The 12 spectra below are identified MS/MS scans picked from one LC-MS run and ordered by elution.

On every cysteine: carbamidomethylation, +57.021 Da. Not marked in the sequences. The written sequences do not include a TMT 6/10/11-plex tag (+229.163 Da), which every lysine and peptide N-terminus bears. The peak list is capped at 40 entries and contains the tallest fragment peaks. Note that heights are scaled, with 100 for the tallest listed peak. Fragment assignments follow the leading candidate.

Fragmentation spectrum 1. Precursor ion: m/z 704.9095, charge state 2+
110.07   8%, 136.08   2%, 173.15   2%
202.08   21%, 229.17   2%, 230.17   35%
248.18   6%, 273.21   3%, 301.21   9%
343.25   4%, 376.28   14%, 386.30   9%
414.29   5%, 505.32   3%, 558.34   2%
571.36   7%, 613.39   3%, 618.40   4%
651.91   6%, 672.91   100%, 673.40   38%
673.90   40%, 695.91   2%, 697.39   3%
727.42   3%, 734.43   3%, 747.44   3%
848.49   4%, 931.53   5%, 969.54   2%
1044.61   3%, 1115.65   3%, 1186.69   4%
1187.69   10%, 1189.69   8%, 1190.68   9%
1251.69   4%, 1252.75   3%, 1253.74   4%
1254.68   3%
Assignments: parent-CH4SO(2+) (672.91), intact tag (230.17), y1 (376.28), a2 (386.30), b1 (301.21), y6-CH4SO (931.53), b2 (414.29), y3 (618.40), y5 (848.49), y4 (747.44), y7-CH4SO (1044.61), a1 (273.21), b5-CH4SO (727.42), y2 (505.32), b7-CH4SO (969.54), parent-H2O(2+) (695.91)
Match: AIM[+15.9949]TELEK
Match confidence: fairly confident
Formula: C56[13C]8H111N11[15N]2O19S
Calculated mass: 1407.8049 Da
Mass error: -0.3 ppm
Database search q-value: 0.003
Observed mass: 1407.804 Da

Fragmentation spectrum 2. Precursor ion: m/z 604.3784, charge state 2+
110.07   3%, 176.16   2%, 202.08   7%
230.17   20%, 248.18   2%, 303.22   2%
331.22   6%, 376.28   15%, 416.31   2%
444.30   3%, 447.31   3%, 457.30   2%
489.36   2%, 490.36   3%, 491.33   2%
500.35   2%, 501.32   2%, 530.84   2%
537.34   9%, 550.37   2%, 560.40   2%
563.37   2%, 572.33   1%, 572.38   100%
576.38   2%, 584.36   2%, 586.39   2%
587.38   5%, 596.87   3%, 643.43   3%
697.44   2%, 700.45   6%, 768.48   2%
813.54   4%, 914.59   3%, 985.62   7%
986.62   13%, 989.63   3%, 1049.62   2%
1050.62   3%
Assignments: parent-CH4SO(2+) (572.38), intact tag (230.17), y1 (376.28), b1 (331.22), y5-CH4SO (700.45), y6-CH4SO (813.54), y2 (447.31), b2 (444.30), y4-CH4SO (643.43), y3 (560.40), b4-CH4SO (584.36), b3 (501.32), b6-CH4SO (768.48), a1 (303.22), b5-CH4SO (697.44), a2 (416.31)
Match: TLGM[+15.9949]LAK
Match confidence: fairly confident
Formula: C48[13C]8H100N10[15N]2O14S
Calculated mass: 1206.7412 Da
Mass error: +0.9 ppm
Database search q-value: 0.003
Observed mass: 1206.742 Da

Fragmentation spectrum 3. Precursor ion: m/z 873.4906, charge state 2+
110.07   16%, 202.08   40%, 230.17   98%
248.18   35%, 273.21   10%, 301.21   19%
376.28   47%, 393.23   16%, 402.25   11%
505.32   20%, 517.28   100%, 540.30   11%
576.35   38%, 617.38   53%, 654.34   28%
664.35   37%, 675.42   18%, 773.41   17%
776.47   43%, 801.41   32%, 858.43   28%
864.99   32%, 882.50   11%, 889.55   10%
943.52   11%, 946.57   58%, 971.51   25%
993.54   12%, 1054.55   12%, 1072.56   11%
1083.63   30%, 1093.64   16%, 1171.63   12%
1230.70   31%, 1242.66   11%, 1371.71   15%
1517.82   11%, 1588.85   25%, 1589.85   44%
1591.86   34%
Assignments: intact tag (230.17), y4 (617.38), y1 (376.28), b3 (654.34), b1 (393.23), imm(H) (110.07), b2 (540.30), y7 (882.50)
Match: YFNPIGAHPSGK
Match confidence: confident
Formula: C76[13C]8H126N18[15N]2O20
Calculated mass: 1744.9666 Da
Mass error: +0.0 ppm
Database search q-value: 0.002
Observed mass: 1744.967 Da

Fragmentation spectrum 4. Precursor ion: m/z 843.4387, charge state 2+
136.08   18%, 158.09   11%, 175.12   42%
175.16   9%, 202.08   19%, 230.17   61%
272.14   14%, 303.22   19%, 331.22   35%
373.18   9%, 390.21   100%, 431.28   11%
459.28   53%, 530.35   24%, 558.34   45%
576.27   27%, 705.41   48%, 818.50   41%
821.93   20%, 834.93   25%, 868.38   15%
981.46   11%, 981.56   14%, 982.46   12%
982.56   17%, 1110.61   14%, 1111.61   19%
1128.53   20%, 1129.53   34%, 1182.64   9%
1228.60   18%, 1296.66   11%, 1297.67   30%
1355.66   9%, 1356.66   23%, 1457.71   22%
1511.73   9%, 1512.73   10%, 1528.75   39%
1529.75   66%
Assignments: y3 (390.21), intact tag (230.17), b2 (459.28), b4 (705.41), b3 (558.34), y1 (175.12), b5 (818.50), b1 (331.22), y5 (576.27), parent-NH3(2+) (834.93), a3 (530.35), y9 (1128.53), a1 (303.22), imm(Y) (136.08), b6 isotope (982.56), y7 (868.38), b6 (981.56), b7 (1110.61), y2-NH3 (272.14), y8 isotope (982.46), b9 (1296.66), y8 (981.46), y1-NH3 (158.09), a2 (431.28), y11 (1355.66), y3-NH3 (373.18)
Match: TQVFLYEADTNR
Match confidence: confident
Formula: C72[13C]4H117N18[15N]O24
Calculated mass: 1684.8623 Da
Mass error: +0.3 ppm
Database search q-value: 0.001
Observed mass: 1684.863 Da

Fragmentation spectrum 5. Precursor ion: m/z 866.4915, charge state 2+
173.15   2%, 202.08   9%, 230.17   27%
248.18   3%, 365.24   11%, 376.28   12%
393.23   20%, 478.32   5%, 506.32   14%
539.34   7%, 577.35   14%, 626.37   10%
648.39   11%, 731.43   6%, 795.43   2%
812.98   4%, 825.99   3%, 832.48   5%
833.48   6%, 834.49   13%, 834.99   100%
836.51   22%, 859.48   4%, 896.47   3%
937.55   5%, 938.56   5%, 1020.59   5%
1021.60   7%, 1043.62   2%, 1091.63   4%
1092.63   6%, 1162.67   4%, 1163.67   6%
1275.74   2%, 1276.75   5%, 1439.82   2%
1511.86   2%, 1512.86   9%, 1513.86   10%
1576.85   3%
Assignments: intact tag (230.17), y5 (836.51), b1 (393.23), b2 (506.32), b3 (577.35), parent-CH4SO(2+) (834.49), y1 (376.28), b4 (648.39), a1 (365.24), y3 (626.37), y2 (539.34), b5-CH4SO (731.43), b6-CH4SO (832.48), y6 isotope (938.56), y7-CH4SO (1020.59), y6 (937.55), a2 (478.32), y8-CH4SO (1091.63), y9-CH4SO (1162.67), b6 (896.47), b5 (795.43), y10-CH4SO (1275.74)
Match: YLAAM[+15.9949]TPISYK
Match confidence: confident
Formula: C75[13C]8H132N14[15N]2O21S
Calculated mass: 1730.9683 Da
Mass error: +0.1 ppm
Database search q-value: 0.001
Observed mass: 1730.968 Da

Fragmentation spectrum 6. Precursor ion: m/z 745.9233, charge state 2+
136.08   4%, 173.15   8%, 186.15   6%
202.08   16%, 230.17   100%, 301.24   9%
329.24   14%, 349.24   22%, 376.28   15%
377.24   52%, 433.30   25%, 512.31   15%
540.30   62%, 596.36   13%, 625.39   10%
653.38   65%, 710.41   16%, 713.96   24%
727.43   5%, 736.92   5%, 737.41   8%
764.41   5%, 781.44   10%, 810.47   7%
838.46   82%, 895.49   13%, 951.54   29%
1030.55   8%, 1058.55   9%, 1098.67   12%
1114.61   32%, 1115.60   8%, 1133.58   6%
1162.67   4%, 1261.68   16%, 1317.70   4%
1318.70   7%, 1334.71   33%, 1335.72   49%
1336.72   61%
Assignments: intact tag (230.17), b5 (838.46), b3 (653.38), b2 (540.30), b1 (377.24), y8 (1114.61), y7 (951.54), y2 (433.30), a1 (349.24), b4 (710.41), a2 (512.31), y1 (376.28), b6 (895.49), y3 (596.36), y5 (781.44), a3 (625.39), b7 (1058.55), parent-NH3(2+) (737.41), a7 (1030.55), a5 (810.47), parent-H2O(2+) (736.92), y5-NH3 (764.41), imm(Y) (136.08)
Match: FYLGQGYGK
Match confidence: confident
Formula: C66[13C]8H109N13[15N]2O17
Calculated mass: 1489.8335 Da
Mass error: -1.0 ppm
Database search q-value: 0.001
Observed mass: 1489.832 Da

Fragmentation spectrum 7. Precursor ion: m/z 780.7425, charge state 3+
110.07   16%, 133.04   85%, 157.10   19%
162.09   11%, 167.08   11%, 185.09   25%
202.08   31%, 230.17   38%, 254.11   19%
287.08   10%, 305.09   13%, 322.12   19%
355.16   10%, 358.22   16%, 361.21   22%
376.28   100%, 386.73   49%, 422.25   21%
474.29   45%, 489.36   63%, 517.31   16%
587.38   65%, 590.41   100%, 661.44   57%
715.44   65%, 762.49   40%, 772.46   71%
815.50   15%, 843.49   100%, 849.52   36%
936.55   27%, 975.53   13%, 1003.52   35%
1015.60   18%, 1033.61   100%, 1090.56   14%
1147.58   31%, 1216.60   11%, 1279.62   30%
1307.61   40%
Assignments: y3 (590.41), y1 (376.28), b6 (843.49), y8 (1033.61), imm(C(cam)) (133.04), b5 (772.46), b4 (715.44), b3 (587.38), y2 (489.36), y4 (661.44), b2 (474.29), b10 (1307.61), y5 (762.49), intact tag (230.17), y6 (849.52), b7 (1003.52), b9 (1147.58), a10 (1279.62), y7 (936.55), int PS (185.09), b1 (361.21), int PS-CO (157.10), y8-H2O (1015.60), y8(2+) (517.31), a6 (815.50), b8 (1090.56), int CSG (305.09), a7 (975.53), int PS-H2O (167.08), int CSG-H2O (287.08)
Match: MLLQGACSGCPSSTATLK
Match confidence: confident
Formula: C92[13C]8H172N24[15N]2O31S3
Calculated mass: 2339.2053 Da
Mass error: +0.2 ppm
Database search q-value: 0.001
Observed mass: 2339.206 Da

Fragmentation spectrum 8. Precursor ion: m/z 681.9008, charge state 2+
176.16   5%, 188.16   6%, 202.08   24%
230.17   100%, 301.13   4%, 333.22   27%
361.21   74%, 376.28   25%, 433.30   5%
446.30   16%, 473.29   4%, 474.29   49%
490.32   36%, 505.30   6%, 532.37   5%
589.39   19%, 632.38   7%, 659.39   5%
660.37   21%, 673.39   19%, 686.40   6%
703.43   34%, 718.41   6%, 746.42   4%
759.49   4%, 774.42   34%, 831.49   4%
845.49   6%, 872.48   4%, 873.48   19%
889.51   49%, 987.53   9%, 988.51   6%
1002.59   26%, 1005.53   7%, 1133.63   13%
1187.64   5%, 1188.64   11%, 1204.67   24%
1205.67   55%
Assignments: intact tag (230.17), b1 (361.21), y5 (889.51), b2 (474.29), y2 (490.32), y4 (703.43), b4 (774.42), a1 (333.22), y6 (1002.59), y1 (376.28), b3 (660.37), parent-NH3(2+) (673.39), b5 (873.48), y3 (589.39), a2 (446.30), b6 (987.53), a3 (632.38), a5 (845.49), y4-NH3 (686.40), y2-NH3 (473.29), y5-NH3 (872.48), a4 (746.42), int WN (301.13)
Match: MIWNVNK
Match confidence: confident
Formula: C57[13C]8H105N13[15N]2O14S
Calculated mass: 1361.7895 Da
Mass error: -1.8 ppm
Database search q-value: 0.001
Observed mass: 1361.787 Da

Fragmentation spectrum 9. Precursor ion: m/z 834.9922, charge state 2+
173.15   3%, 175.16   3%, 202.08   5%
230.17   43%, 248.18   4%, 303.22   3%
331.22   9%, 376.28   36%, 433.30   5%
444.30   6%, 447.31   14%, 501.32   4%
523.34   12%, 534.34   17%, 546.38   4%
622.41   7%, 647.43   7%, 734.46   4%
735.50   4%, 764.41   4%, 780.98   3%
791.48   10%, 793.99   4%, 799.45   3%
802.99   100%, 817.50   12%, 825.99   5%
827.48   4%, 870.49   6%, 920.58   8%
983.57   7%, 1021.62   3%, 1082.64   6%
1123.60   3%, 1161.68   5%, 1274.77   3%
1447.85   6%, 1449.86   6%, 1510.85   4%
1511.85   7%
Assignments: parent-CH4SO(2+) (802.99), intact tag (230.17), y1 (376.28), y2 (523.34), b1 (331.22), y6 (920.58), y3 (622.41), b8-CH4SO (983.57), b9-CH4SO (1082.64), b7-CH4SO (870.49), b2 (444.30), parent-H2O(2+) (825.99), y9-CH4SO (1161.68), y4 (735.50), b3 (501.32), y7 (1021.62), a1 (303.22), b6-CH4SO (799.45), y10-CH4SO (1274.77)
Match: TLGM[+15.9949]TNALVFK
Match confidence: confident
Formula: C70[13C]8H131N15[15N]2O20S
Calculated mass: 1667.9686 Da
Mass error: +0.7 ppm
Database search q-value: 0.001
Observed mass: 1667.970 Da

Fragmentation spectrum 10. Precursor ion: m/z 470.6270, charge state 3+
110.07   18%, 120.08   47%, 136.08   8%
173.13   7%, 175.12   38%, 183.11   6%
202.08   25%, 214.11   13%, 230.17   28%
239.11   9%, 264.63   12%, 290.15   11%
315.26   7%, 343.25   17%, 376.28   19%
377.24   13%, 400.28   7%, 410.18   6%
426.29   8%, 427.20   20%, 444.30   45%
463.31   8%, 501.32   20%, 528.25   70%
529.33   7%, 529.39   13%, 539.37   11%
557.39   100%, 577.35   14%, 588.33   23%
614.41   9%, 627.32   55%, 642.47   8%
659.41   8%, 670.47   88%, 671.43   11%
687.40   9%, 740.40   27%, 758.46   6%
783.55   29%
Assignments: b3 (557.39), b4 (670.47), y4 (528.25), y5 (627.32), b2 (444.30), y1 (175.12), b5 (783.55), intact tag (230.17), y6 (740.40), y3 (427.20), imm(H) (110.07), b1 (343.25), a3 (529.39), y3(2+) (214.11), y4(2+) (264.63), y2 (290.15), b3-H2O (539.37), int TH (239.11), b2-H2O (426.29), a4 (642.47), a1 (315.26), y3-NH3 (410.18)
Match: ITLLLVTHDR
Match confidence: confident
Formula: C61[13C]4H113N16[15N]O17
Calculated mass: 1408.8605 Da
Mass error: -0.9 ppm
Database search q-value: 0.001
Observed mass: 1408.859 Da

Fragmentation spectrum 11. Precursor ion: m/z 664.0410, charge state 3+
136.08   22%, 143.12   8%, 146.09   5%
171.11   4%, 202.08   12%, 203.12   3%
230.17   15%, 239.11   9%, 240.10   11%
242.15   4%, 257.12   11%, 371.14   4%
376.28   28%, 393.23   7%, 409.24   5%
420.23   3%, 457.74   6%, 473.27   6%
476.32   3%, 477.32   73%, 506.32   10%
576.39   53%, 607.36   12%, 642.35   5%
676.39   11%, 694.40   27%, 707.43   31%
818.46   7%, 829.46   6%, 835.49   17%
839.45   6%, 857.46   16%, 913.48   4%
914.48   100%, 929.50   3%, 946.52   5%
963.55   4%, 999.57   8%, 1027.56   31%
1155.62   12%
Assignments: b6 (914.48), y2 (477.32), y3 (576.39), y4 (707.43), b7 (1027.56), y1 (376.28), b4 (694.40), imm(Y) (136.08), y5 (835.49), b5 (857.46), intact tag (230.17), b3 (607.36), b8 (1155.62), b4-H2O (676.39), int QQ (257.12), b2 (506.32), a7 (999.57), int GI-CO (143.12), y5-NH3 (818.46), b1 (393.23), a5 (829.46), y6-H2O(2+) (473.27), b5-H2O (839.45), y6-NH3 (946.52), y5-H2O(2+) (409.24), y6 (963.55), int GI (171.11), int IQ (242.15)
Match: YLTSYGIQQMVTK
Match confidence: confident
Formula: C85[13C]8H150N18[15N]2O25S
Calculated mass: 1989.1011 Da
Mass error: +0.0 ppm
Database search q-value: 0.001
Observed mass: 1989.101 Da

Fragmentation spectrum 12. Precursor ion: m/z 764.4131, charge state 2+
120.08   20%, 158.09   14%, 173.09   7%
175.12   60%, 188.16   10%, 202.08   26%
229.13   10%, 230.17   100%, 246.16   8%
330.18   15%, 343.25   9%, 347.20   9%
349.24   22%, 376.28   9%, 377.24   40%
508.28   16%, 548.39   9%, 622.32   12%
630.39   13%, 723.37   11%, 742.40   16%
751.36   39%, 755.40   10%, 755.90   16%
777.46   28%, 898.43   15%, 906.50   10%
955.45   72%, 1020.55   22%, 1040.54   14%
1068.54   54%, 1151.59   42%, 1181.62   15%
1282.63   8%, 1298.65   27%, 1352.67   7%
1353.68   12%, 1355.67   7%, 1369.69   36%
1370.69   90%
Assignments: intact tag (230.17), b6 (955.45), y1 (175.12), b7 (1068.54), y10 (1151.59), b1 (377.24), b4 (751.36), y7 (777.46), a1 (349.24), y9 (1020.55), imm(F) (120.08), b2 (508.28), parent-NH3(2+) (755.90), b5 (898.43), y3-NH3 (330.18), b8 (1181.62), a7 (1040.54), y1-NH3 (158.09), y6 (630.39), b3 (622.32), a4 (723.37), y2-NH3 (229.13), parent-H2O(2+) (755.40), y8 (906.50), y3 (347.20), y2 (246.16), int TA (173.09)
Match: FMNEFGLITAR
Match confidence: confident
Formula: C67[13C]4H111N16[15N]O18S
Calculated mass: 1526.8118 Da
Mass error: -0.1 ppm
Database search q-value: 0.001
Observed mass: 1526.812 Da

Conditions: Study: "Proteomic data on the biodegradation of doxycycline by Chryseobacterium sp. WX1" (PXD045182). organism=Chryseobacterium sp. P567. A doxycycline-degrading bacterium, Chryseobacterium sp. WX1, was studied to understand the molecular basis of doxycycline degradation. Cells were grown in triplicate in degradation medium with or without doxycycline (50 mg/L) for 24 h, and proteomes were compared by TMT-labelled quantitative proteomics, with the pooled TMT sample fractionated into 14 runs. Conditions of this sample: strain: WX1; material: cells; time: 24 h; medium: doxycycline degradation medium. Enzyme: trypsin. Instrument: Orbitrap Exploris 480, HCD.